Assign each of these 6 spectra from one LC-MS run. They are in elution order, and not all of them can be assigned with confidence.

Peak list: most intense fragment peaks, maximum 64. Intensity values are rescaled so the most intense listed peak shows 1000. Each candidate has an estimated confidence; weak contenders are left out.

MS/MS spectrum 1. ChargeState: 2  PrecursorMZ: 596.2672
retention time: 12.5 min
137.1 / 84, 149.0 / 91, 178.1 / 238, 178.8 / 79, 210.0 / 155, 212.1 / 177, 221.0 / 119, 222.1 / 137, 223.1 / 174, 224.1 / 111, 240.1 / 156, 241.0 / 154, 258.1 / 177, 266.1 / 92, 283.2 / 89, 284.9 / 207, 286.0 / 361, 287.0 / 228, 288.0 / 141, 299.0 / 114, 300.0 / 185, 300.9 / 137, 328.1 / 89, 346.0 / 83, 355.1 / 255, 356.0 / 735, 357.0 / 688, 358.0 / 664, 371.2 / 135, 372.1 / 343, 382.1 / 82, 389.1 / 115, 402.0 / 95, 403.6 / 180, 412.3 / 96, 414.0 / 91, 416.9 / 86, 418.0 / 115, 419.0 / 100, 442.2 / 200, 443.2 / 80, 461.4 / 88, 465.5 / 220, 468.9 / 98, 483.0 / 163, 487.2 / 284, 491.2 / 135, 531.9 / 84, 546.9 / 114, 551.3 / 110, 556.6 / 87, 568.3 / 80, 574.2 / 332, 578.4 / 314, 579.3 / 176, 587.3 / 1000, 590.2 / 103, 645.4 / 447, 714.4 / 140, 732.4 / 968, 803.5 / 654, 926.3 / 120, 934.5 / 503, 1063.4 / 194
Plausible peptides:
  QEMASASSSQR[Label:13C(6)15N(4)] | high
Measured neutral mass: 1190.520 Da
Fragment annotation: y4 = 487.2 | y5 +S = 574.2 | y6 +A = 645.4 | y7 +S = 732.4 | y8 +A = 803.5 | y9 +M = 934.5 | y10 +E = 1063.4 | b2 +QE = 258.1 | b3 +M = 389.1 | y7-H2O = 714.4 | b2-H2O = 240.1 | b3-H2O = 371.2 | b3-NH3 = 372.1 | b4-H2O = 442.2 | precursor-H2O(2+) = 587.3

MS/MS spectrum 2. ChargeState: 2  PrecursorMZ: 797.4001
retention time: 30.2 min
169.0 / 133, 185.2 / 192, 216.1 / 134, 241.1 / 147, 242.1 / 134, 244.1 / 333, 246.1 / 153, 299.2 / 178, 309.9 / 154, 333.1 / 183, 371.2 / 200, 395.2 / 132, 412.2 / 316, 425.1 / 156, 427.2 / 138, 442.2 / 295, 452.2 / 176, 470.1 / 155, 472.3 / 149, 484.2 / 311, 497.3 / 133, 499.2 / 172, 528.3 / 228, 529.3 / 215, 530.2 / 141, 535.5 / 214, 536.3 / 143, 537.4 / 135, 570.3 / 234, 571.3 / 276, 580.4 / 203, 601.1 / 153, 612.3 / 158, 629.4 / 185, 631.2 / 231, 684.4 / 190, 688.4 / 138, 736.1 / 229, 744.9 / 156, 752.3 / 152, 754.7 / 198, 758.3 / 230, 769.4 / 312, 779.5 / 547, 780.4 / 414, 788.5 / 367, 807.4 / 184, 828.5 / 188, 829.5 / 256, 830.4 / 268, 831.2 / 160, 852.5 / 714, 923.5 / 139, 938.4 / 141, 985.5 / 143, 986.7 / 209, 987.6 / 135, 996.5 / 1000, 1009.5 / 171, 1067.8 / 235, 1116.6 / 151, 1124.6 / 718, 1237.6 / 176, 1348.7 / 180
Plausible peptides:
  AGGGGGLGAGSPALSGGQGR[Label:13C(6)15N(4)] | high
Measured neutral mass: 1592.786 Da
Fragment annotation: y1 +R[Label:13C(6)15N(4)] = 185.2 | y4 +GQG = 427.2 | y5 +G = 484.2 | y6 +S = 571.3 | y7 +L = 684.4 | y9 +PA = 852.5 | y11 +GS = 996.5 | y13 +GA = 1124.6 | y14 +L = 1237.6 | b7-H2O = 452.2 | b9-H2O = 580.4 | a9 = 570.3 | precursor-H2O(2+) = 788.5

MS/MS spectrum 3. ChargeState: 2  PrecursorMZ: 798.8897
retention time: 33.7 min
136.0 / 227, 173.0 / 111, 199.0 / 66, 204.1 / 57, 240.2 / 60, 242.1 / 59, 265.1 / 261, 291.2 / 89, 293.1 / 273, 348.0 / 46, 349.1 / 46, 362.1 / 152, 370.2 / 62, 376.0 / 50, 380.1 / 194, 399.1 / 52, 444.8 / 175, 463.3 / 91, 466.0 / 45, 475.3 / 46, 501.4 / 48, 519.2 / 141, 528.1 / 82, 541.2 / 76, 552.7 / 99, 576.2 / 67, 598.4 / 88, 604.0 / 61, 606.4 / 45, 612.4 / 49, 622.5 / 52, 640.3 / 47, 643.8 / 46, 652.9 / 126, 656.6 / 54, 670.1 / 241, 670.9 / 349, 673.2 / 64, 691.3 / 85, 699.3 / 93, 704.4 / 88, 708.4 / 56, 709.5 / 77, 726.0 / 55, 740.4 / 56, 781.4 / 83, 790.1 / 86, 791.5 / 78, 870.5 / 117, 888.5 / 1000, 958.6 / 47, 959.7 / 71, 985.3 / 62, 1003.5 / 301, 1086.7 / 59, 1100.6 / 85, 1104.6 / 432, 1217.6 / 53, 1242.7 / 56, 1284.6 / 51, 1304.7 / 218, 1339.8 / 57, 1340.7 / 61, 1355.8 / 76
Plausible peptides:
  YESLTDPSK[Carbamidomethyl]LDSGK | low
  YESLTDPSKLD[Carbamidomethyl]SGK | very low
The peaks do not settle the modification site.
Measured neutral mass: 1595.765 Da
Fragment annotation for the first candidate: y2 +GK = 204.1 | y3 +S = 291.2 | y5 +LD = 519.2 | y6 +K[Carbamidomethyl] = 704.4 | y7 +S = 791.5 | y8 +P = 888.5 | y8(2+) = 444.8 | y9 +D = 1003.5 | y10 +T = 1104.6 | y10(2+) = 552.7 | y11 +L = 1217.6 | y12 +S = 1304.7 | y12(2+) = 652.9 | b2 +YE = 293.1 | b3 +S = 380.1 | b6 +LTD = 709.5 | y5-H2O = 501.4 | y8-H2O = 870.5 | y10-H2O = 1086.7 | b3-H2O = 362.1 | b4-H2O = 475.3 | b5-H2O = 576.2 | b6-H2O = 691.3 | a2 = 265.1 | precursor-H2O(2+) = 790.1

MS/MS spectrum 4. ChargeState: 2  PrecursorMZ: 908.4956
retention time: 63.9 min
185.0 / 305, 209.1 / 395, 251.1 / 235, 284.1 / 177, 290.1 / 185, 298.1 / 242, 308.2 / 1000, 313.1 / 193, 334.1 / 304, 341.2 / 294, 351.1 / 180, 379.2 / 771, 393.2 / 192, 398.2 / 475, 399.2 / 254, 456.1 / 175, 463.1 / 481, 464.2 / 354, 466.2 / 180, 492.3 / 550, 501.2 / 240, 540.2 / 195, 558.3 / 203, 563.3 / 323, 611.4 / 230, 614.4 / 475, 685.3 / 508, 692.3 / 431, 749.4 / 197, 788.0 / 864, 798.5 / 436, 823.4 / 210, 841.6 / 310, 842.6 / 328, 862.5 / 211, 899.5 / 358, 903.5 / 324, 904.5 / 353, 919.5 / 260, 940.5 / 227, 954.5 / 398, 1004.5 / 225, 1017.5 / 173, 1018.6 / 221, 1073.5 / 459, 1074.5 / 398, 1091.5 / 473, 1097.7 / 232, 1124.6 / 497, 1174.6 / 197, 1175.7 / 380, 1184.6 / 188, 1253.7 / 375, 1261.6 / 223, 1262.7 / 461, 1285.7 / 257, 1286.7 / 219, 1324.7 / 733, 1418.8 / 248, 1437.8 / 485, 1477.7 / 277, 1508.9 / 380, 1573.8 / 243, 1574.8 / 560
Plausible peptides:
  VAHALAEGLGVIAC[Carbamidomethyl]IGEK[Label:13C(6)15N(2)] | high
Measured neutral mass: 1814.977 Da
Fragment annotation: y2 +EK[Label:13C(6)15N(2)] = 284.1 | y3 +G = 341.2 | y5 +C[Carbamidomethyl]I = 614.4 | y6 +A = 685.3 | y7 +I = 798.5 | y9 +GV = 954.5 | y11 +GL = 1124.6 | y12 +E = 1253.7 | y13 +A = 1324.7 | y14 +L = 1437.8 | y15 +A = 1508.9 | y16(2+) +H = 823.4 | b3 +VAH = 308.2 | b4 +A = 379.2 | b5 +L = 492.3 | b6 +A = 563.3 | b7 +E = 692.3 | b8 +G = 749.4 | b9 +L = 862.5 | b10 +G = 919.5 | b11 +V = 1018.6 | b3-H2O = 290.1 | a4 = 351.1 | precursor-H2O(2+) = 899.5

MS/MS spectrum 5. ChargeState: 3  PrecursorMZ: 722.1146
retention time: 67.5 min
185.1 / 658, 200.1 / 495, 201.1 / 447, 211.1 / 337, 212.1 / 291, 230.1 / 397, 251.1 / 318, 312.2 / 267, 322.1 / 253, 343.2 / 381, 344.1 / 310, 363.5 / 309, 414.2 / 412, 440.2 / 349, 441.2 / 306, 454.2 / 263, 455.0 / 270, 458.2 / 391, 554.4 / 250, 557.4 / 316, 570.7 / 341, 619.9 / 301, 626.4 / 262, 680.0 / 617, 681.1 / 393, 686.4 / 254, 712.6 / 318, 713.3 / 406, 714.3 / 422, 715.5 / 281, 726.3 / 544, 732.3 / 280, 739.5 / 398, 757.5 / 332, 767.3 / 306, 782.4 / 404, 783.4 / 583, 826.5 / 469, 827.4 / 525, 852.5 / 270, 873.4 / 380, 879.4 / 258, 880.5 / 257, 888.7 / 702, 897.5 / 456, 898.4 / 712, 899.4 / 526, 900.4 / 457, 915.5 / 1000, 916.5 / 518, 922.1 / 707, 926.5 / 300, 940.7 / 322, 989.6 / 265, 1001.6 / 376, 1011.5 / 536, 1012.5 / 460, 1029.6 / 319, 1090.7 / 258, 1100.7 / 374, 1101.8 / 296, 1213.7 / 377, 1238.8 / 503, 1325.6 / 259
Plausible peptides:
  HLAPPPLLSPLLPSIK[Label:13C(6)15N(2)]PTVR[Label:13C(6)15N(4)] | fairly high
Measured neutral mass: 2163.322 Da
Fragment annotation: y1 +R[Label:13C(6)15N(4)] = 185.1 | y8 = 915.5 | y11 +PLL = 1238.8 | y11(2+) = 619.9 | y12 +S = 1325.6 | y16(2+) = 873.4 | y17(2+) +P = 922.1 | b2 +HL = 251.1 | b3 +A = 322.1 | b7 = 726.3 | b9 +LS = 926.5 | b9-H2O(2+) = 455.0 | y8 iso1 = 916.5

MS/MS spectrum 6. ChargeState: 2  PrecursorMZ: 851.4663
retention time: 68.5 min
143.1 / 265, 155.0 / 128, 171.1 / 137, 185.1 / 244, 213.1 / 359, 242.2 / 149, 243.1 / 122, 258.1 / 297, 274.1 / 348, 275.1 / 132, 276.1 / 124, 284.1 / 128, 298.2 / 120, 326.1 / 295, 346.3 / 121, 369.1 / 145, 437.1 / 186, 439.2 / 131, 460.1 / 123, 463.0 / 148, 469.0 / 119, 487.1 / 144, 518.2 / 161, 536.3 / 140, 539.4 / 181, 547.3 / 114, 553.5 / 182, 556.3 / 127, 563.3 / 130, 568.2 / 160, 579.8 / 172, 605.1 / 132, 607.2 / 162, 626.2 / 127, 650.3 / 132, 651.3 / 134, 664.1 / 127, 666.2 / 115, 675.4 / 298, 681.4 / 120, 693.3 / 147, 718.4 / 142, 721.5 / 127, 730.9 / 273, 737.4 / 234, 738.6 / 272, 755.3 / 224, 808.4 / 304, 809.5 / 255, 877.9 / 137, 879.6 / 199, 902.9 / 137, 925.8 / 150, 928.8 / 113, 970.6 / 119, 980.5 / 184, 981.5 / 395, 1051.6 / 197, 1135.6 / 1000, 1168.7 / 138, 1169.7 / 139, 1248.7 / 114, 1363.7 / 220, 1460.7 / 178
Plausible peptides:
  GLAPDLPEDLYHLIK[Label:13C(6)15N(2)] | high
Measured neutral mass: 1700.918 Da
Fragment annotation: y1 +K[Label:13C(6)15N(2)] = 155.0 | y4 +HLI = 518.2 | y5 +Y = 681.4 | y9 = 1135.6 | y9(2+) = 568.2 | y10 +L = 1248.7 | y11 +D = 1363.7 | y12 +P = 1460.7 | y12(2+) = 730.9 | b2 +GL = 171.1 | b3 +A = 242.2 | a2 = 143.1 | a6 = 539.4

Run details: Sample organism: Homo sapiens. Conditions of this sample: strain: HEK293 Flp-In T-REx; material: whole cell lysate; medium: SILAC DMEM high glucose with 10% dialyzed FBS; time: 72 h after siRNA transfection; silac mix: TRABD siRNA versus non-targeting siRNA. Digestion of the proteins employed trypsin. MS2 spectra: HCD, acquired on Orbitrap Ascend. Expect fragment mass errors of up to 0.5 m/z.